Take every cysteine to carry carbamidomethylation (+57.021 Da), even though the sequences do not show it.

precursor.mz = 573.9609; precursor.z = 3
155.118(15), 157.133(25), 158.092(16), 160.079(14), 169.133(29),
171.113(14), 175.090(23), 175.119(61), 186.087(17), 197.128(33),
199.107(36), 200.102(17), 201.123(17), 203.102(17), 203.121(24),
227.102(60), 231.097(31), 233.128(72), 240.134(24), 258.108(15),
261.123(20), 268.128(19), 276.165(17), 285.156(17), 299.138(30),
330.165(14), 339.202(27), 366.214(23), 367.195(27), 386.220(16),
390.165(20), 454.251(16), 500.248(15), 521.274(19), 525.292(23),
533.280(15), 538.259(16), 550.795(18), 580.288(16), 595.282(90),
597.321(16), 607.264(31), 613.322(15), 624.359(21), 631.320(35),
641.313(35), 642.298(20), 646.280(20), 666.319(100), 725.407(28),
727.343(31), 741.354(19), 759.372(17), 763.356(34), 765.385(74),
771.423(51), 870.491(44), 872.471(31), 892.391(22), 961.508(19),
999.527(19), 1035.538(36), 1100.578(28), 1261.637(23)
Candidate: LAQEVSMPVVAGYAER (confidence 0.90)
PTMs: none
Chemical formula: C75H122N20O24S
Calculated mass: 1718.8662 Da
Mass error: -3.1 ppm
Matched intensity: 28%
Bond coverage: 6 of 15
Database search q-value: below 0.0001
From protein: Penicillin-binding protein 1A (mrca, Q5LQA6)
Species: Ruegeria pomeroyi
Observed mass: 1718.861 Da
Residues the ladder does not order: L1-M7, P8-V9, Y13-E15
Marked peaks:
157.133,a2
158.092,y1-17
175.119,y1
261.123,y4-17(2+)
538.259,y4
595.282,y5
631.320,y12-17(2+)
666.319,y6
741.354,b7-18
759.372,b7
765.385,y7
961.508,y9

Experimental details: Species in the dataset: Alteromonas macleodii and Ruegeria pomeroyi DSS-3. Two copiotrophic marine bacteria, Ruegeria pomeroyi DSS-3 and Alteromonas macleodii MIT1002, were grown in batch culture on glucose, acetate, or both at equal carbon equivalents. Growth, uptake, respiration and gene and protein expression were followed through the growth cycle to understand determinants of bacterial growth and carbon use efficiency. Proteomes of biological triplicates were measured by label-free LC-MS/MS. Conditions of this sample: strain: DSS-3; material: cells; medium: acetate. Digest: trypsin. Note that the instrument was Orbitrap Fusion.